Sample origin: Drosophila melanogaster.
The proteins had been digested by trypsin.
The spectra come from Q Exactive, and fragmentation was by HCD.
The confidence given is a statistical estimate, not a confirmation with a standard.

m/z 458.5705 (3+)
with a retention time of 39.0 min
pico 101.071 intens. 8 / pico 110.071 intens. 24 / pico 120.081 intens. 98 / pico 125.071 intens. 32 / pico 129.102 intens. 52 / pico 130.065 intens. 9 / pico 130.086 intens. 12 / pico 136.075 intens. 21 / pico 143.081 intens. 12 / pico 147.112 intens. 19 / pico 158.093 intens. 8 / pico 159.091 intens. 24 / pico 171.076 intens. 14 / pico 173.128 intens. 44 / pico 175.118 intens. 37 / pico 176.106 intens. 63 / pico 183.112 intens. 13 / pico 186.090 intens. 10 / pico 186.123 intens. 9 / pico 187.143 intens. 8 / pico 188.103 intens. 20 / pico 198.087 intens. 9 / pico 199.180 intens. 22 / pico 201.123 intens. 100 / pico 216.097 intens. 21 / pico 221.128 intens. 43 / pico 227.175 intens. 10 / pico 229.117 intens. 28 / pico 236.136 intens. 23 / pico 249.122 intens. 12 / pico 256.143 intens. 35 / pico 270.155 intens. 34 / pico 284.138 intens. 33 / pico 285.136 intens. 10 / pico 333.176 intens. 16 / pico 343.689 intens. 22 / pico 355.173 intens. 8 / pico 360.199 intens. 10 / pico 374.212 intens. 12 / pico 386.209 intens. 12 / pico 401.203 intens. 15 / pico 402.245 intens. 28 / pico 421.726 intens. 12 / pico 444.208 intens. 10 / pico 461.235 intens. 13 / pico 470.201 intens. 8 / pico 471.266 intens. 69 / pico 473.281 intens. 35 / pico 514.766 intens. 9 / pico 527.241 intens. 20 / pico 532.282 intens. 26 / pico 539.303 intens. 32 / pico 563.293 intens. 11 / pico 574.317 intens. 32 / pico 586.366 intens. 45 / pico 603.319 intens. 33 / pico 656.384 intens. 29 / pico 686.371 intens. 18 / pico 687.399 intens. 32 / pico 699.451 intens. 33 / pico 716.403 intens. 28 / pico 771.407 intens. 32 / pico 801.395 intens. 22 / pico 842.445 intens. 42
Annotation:
ion	m/z
y1 +R	175.118
y3 +AQ	374.212
y4 +P	471.266
y4(2+)	236.136
y6 +GK	656.384
y7 +N(deam)	771.407
y7(2+)	386.209
y8 +A	842.445
y8(2+)	421.726
y9(2+) +W	514.766
y10(2+) +P	563.293
b2 +FT	249.122
y1-NH3	158.093
a2	221.128
int PWA	355.173
int PWAN(deam)	470.201
Q immonium	101.071
F immonium	120.081
W immonium	159.091
Putative peptide: FTPWAN(deam)GKPAQR, probability 0.99
Formula: C63H92N18O17; Calculated mass: 1372.6888 Da; Backbone bonds with an ion: 8 of 11; Protein: Protein stunted (sun, Q9VXN2); Location: 44-55; Observed mass: 1372.690 Da